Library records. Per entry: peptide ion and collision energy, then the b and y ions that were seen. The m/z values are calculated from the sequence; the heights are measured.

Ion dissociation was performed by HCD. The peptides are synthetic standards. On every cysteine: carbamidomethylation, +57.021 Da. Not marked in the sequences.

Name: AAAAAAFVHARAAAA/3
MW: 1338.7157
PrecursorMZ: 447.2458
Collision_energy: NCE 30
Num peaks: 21
143.081 100 b2
161.092 13 y2
214.119 61 b3
285.156 28 b4
334.185 26 y7^2
383.720 19 y8^2
457.254 25 y9^2
459.267 13 y5
492.772 35 y10^2
519.286 29 b11^2
528.291 51 y11^2
530.305 35 y6
554.804 9 b12^2
563.809 57 y12^2
599.328 59 y13^2
634.847 12 y14^2
667.363 87 y7
766.432 47 y8
913.500 30 y9
984.537 14 y10
1055.574 9 y11

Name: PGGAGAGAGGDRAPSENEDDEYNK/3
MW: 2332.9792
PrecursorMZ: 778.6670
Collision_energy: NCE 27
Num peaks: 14
261.156 20 y2
283.140 24 b4
340.162 23 b5
411.199 28 b6
668.289 14 y5
833.856 19 b19^2
891.370 22 b20^2
898.372 51 y16^2
955.891 22 b21^2
962.401 100 y18^2
997.920 32 y19^2
1026.431 57 y20^2
1090.460 19 y22^2
1118.970 52 y23^2

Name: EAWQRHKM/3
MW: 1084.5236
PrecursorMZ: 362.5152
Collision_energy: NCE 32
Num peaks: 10
150.058 74 y1
278.153 64 y2
286.160 17 y4^2
350.190 62 y5^2
415.212 29 y3
443.229 61 y6^2
468.744 17 b7^2
478.748 18 y7^2
571.313 35 y4
699.372 100 y5

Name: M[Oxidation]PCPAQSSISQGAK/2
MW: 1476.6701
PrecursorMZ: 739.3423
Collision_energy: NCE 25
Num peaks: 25
147.113 5 y1
218.150 3 y2
245.095 16 b2
275.171 9 y3
403.230 3 y4
405.126 46 b3
490.262 16 y5
502.179 1 b4
537.283 12 y11^2
573.216 5 b5
603.346 4 y6
617.298 100 y12^2
665.825 18 y13^2
690.378 9 y7
701.275 5 b6
777.410 29 y8
788.307 1 b7
905.469 12 y9
976.506 5 y10
988.423 3 b9
1073.559 97 y11
1203.513 1 b11
1233.589 17 y12
1330.642 4 y13
1331.572 3 b13

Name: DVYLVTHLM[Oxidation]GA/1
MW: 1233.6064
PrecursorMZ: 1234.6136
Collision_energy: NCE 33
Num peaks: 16
215.103 13 b2
294.112 7 y3
378.166 100 b3
407.196 16 y4
491.250 82 b4
544.255 76 y5
590.318 37 b5
645.302 53 y6
691.366 34 b6
744.371 11 y7
828.425 52 b7
857.455 7 y8
941.509 64 b8
1020.518 6 y9
1088.544 16 b9
1145.566 4 b10

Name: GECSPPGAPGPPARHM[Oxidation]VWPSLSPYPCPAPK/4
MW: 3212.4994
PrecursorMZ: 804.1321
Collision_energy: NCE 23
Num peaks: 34
187.071 12 b2
244.166 8 y2
335.173 8 y6^2
347.102 22 b3
412.255 7 y4
416.705 3 y7^2
434.134 21 b4
465.231 34 y8^2
508.747 18 y9^2
531.187 4 b5
572.286 4 y5
628.304 4 y16^3
634.291 4 b18^3
657.332 7 y12^2
669.339 52 y6
733.347 6 b21^3
750.371 11 y13^2
762.358 10 b22^3
794.709 5 b23^3
820.077 6 y22^3
832.402 5 y7
857.893 5 b17^2
895.114 6 y25^3
927.465 100 y26^3
929.455 49 y8
950.933 8 b18^2
956.476 13 y27^3
1009.819 6 y28^3
1016.487 10 y9
1099.517 11 b21^2
1129.571 4 y10
1143.033 18 b22^2
1229.612 4 y22^2
1313.656 8 y12

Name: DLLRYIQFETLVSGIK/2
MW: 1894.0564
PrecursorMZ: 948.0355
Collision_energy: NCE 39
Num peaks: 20
147.113 95 y1
229.118 36 b2
260.197 28 y2
317.218 38 y3
342.202 11 b3
404.250 71 y4
498.303 24 b4
503.319 22 y5
525.293 11 b8^2
640.338 15 b10^2
661.367 14 b5
774.451 48 b6
902.509 100 b7
1049.578 32 b8
1121.620 7 y10
1178.620 43 b9
1279.668 48 b10
1392.752 32 b11
1491.821 10 b12
1635.874 18 b14

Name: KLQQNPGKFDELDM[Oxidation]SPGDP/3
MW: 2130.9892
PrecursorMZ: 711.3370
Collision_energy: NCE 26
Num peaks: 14
116.071 100 y1
231.098 14 y2
242.186 4 b2
288.119 4 y3
370.245 3 b3
385.172 23 y4
612.346 14 b5
643.330 4 b11^2
699.872 9 b12^2
757.386 15 b13^2
830.904 13 b14^2
874.420 54 b15^2
951.457 6 b17^2
1008.970 81 b18^2

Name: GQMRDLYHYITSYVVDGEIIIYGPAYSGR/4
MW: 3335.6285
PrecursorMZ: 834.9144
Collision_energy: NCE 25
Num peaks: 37
175.119 4 y1
319.172 4 y3
325.666 12 y6^2
354.177 3 y7^2
435.709 5 y8^2
482.236 6 y4
492.251 3 y9^2
501.235 3 b8^2
548.793 2 y10^2
553.273 3 y5
576.612 3 b14^3
609.635 5 b15^3
650.326 54 y6
666.984 10 b17^3
707.347 100 y7
709.998 8 b18^3
733.348 4 b12^2
747.693 9 b19^3
785.388 5 b20^3
814.880 9 b13^2
864.403 37 b7
864.414 37 b14^2
870.410 79 y8
913.948 21 b15^2
955.476 2 y25^3
971.462 18 b16^2
983.495 37 y9
999.973 15 b17^2
1001.462 6 b8
1007.510 3 y26^3
1030.520 4 y19^2
1064.494 85 b18^2
1096.579 19 y10
1121.036 56 b19^2
1168.594 3 y21^2
1177.578 24 b20^2
1234.120 5 b21^2

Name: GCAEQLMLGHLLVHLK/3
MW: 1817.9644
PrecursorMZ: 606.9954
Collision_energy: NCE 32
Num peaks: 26
147.113 17 y1
218.059 100 b2
260.197 35 y2
289.096 30 b3
397.256 38 y3
418.139 7 b4
430.279 11 y7^2
458.790 21 y8^2
496.324 25 y4
515.332 26 y9^2
546.198 3 b5
580.852 39 y10^2
609.408 25 y5
637.394 43 y11^2
659.282 2 b6
701.424 27 y12^2
722.492 28 y6
765.945 41 y13^2
790.322 2 b7
801.463 100 y14^2
859.551 18 y7
916.573 71 y8
1029.657 45 y9
1160.697 35 y10
1273.781 14 y11
1401.840 2 y12

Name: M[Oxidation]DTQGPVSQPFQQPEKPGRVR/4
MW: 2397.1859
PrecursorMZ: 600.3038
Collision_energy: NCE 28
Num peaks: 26
175.119 1 y1
263.070 5 b2
356.732 1 y6^2
364.117 2 b3
469.780 6 y8^2
480.269 19 y12^3
492.176 3 b4
533.809 3 y9^2
549.197 12 b5
551.966 1 y14^3
584.363 1 y5
597.839 9 y10^2
617.339 2 y16^3
636.346 2 y17^3
646.250 3 b6
671.373 8 y11^2
719.899 100 y12^2
745.319 6 b7
783.929 4 y13^2
827.445 13 y14^2
832.351 1 b8
876.979 1 y15^2
925.505 1 y16^2
938.553 1 y8
954.016 2 y17^2
960.409 2 b9

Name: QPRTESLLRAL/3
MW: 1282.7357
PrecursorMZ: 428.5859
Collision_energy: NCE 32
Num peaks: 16
132.102 16 y1
191.614 1 b3^2
203.139 3 y2
236.666 2 y4^2
293.208 4 y5^2
306.659 8 b5^2
359.240 26 y3
472.324 100 y4
483.267 3 b4
529.819 5 y9^2
578.346 35 y10^2
585.408 31 y5
612.310 11 b5
672.440 30 y6
699.342 2 b6
902.531 2 y8